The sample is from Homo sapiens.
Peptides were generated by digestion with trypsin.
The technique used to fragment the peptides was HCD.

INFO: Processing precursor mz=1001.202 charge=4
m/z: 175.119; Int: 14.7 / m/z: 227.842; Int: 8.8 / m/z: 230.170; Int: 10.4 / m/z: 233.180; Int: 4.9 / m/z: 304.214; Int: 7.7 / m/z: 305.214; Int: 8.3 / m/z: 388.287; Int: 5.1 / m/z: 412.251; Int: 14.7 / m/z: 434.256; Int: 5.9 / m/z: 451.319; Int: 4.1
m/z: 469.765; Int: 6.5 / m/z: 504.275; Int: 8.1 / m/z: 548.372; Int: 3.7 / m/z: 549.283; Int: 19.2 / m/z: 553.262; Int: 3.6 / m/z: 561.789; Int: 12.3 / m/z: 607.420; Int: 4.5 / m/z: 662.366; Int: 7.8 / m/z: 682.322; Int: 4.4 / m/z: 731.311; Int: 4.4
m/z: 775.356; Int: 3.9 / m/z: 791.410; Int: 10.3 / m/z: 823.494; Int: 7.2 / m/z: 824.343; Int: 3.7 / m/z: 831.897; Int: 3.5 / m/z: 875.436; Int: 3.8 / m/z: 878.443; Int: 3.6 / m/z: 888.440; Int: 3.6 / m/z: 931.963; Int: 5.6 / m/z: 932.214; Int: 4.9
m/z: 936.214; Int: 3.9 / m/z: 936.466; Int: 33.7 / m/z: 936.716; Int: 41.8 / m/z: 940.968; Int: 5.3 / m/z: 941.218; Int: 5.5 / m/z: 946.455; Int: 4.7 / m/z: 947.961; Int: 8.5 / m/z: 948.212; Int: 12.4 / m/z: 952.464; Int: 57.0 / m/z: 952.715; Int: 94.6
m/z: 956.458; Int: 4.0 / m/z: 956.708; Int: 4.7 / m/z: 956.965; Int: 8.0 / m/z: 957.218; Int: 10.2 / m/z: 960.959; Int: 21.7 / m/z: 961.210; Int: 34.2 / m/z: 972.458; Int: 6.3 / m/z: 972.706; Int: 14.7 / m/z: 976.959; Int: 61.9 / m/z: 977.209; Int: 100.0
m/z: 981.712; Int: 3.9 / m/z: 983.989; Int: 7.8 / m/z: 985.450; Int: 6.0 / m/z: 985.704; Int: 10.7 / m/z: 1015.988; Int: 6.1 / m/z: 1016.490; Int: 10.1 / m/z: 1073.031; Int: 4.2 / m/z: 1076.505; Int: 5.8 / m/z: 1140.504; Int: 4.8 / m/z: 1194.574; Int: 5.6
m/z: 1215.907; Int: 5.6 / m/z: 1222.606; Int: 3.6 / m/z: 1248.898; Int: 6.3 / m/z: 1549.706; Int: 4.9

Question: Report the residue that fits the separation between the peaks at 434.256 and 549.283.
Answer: Measured gap 115.027 versus residue mass 115.027: a match to aspartate (D).

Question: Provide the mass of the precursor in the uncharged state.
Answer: 4000.779 Da. Working: subtract the proton mass 1.00728 from the m/z, then multiply by 4.

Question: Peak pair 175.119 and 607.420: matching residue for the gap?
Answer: Gap: 432.301 | Match: lysine (K) with a TMTpro tag | Residue mass: 432.302

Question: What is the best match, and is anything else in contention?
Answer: (+304.21)-EDLESM(+15.99)DK(+304.21)EVDDILGEGS(+79.97)DDS(+79.97)DSEK(+304.21)R
Assignment confidence: high, 99%

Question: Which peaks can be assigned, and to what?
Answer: 175.119 -> y1, 304.214 -> y2++, 305.214 -> cleaved tag, 412.251 -> y4++, 434.256 -> b1, 469.765 -> y5++, 504.275 -> y6-H3PO4++, 549.283 -> b2, 553.262 -> y6++, 561.789 -> y7-H3PO4++, 607.420 -> y2, 662.366 -> b3, 731.311 -> y10-H3PO4++, 791.410 -> b4, 823.494 -> y4, 824.343 -> y12-H3PO4++, 878.443 -> b5, 1015.988 -> b12++, 1016.490 -> b12++ 13C, 1076.505 -> b7-CH4SO, 1140.504 -> b7

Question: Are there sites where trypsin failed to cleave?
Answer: Cleavage did not occur after K8 and K25; the total is 2.

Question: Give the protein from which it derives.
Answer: RNA polymerase II subunit A C-terminal domain phosphatase (CTDP1, Q9Y5B0), residues 852 to 877.